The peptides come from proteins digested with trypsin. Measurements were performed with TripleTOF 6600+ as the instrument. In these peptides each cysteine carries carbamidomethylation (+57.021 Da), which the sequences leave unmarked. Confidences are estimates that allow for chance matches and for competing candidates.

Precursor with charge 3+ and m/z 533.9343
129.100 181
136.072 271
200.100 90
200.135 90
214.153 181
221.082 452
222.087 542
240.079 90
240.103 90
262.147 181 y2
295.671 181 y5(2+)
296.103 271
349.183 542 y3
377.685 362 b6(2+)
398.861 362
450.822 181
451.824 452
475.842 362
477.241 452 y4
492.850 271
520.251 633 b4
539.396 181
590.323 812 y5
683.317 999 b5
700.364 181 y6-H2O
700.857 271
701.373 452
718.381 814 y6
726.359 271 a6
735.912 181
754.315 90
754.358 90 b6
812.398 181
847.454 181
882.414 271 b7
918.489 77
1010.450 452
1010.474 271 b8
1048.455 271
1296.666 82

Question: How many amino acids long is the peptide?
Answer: 13 residues in total.

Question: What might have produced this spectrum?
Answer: RYEAYAQQLQSSR
Posterior probability: 99%

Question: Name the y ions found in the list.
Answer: y2, y3, y4, y5 and y6.

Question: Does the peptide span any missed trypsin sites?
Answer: 1 left uncut: after R1.